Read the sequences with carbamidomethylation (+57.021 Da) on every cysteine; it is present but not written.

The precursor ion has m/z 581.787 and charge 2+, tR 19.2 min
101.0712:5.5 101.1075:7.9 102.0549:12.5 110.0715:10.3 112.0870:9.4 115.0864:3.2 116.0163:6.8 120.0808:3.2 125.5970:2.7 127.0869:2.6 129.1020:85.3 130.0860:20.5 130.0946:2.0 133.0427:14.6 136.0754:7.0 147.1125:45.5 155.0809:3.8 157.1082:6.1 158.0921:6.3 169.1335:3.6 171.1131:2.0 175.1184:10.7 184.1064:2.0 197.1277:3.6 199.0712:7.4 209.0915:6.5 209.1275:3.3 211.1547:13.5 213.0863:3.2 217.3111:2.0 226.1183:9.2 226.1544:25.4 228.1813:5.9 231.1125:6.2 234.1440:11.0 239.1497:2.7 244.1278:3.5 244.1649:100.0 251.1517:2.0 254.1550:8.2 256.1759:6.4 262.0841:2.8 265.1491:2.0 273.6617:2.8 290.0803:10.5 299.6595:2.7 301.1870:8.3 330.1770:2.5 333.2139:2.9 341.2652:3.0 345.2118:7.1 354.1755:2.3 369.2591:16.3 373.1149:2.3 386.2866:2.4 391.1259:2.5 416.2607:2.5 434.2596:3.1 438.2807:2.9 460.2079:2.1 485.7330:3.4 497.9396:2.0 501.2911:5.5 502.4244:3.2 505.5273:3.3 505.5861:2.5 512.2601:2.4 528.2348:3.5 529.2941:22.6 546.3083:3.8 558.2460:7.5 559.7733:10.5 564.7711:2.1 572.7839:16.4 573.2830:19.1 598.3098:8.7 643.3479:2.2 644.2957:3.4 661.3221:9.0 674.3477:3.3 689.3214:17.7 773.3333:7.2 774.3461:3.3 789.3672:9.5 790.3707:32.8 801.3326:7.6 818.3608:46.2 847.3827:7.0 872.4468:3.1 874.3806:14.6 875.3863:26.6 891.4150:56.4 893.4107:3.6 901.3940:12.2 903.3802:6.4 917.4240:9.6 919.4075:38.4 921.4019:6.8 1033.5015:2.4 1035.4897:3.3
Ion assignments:
147.1125: y1
244.1649: y2
345.2118: y3
256.1759: b2
369.2591: b3
529.2941: b4
265.1491: b4 2+
689.3214: b5
818.3608: b6
919.4075: b7
460.2079: b7 2+
129.1020: y1-H2O
130.0860: y1-NH3
226.1544: y2-H2O
239.1497: b2-NH3
512.2601: b4-NH3
801.3326: b6-NH3
901.3940: b7-H2O
228.1813: a2
341.2652: a3
501.2911: a4
661.3221: a5
790.3707: a6
891.4150: a7
572.7839: prec-H2O 2+
373.1149: int CET-H2O
391.1259: int CET
101.1075: Imm-K
102.0549: Imm-E
112.0870: Imm-R-NH3
133.0427: Imm-C(cam)
573.2830: prec-H2O 2+ M+1
Peptide: RVLCCETPK (0.99)
Modifications: only the fixed ones
Molecular formula: C47H83N15O15S2
Bonds covered: 7 of 8
From protein: Mucin-5AC (MUC5AC, P98088)
Termini: one end was not made by the enzyme

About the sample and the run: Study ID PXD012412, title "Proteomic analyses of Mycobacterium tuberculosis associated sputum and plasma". The study's record names Mycobacterium tuberculosis and Homo sapiens. enzyme=trypsin. Spectra were acquired by HCD fragmentation; the instrument was Q Exactive.